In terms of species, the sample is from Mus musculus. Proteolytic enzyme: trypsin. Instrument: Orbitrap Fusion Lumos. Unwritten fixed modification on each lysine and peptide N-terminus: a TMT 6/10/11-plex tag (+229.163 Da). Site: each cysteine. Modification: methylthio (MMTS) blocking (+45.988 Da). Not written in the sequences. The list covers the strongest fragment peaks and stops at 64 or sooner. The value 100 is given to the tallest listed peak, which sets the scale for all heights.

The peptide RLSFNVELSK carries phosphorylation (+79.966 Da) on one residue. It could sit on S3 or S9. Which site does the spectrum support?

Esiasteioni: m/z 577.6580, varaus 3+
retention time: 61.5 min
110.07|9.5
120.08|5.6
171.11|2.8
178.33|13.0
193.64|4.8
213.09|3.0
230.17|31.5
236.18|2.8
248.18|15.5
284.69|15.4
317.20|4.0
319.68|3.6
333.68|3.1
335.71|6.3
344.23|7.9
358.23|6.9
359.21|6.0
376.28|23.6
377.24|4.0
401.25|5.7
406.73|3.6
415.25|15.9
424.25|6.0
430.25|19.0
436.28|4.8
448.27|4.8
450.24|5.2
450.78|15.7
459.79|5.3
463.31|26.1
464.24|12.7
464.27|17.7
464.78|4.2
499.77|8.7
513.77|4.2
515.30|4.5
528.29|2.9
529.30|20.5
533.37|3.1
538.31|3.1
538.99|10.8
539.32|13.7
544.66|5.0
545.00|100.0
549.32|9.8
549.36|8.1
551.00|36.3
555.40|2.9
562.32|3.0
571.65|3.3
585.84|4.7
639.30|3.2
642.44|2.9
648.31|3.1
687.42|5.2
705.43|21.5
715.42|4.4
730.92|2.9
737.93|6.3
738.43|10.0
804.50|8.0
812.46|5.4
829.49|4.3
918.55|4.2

The modification is on S3: RLS[Phospho]FNVELSK. Placement on S3 fits y2 at 463.31, b5++ at 464.24 and y4 at 705.43; placement on S9 does not.

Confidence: very high, 99%
Marked peaks: 545.00 precursor-H3PO4+++, 230.17 tag ion, 463.31 y2, 376.28 y1, 705.43 y4, 529.30 b7-H3PO4++, 415.25 b5-H3PO4++, 284.69 b3-H3PO4++, 464.24 b5++, 804.50 y5, 358.23 b4-H3PO4++, 120.08 immonium F, 687.42 y4-H2O, 193.64 b1++, 585.84 b8-H3PO4++, 829.49 b5-H3PO4, 513.77 b6++, 918.55 y6, 464.78 b6-H3PO4++, 571.65 precursor-H2O+++, 333.68 b3++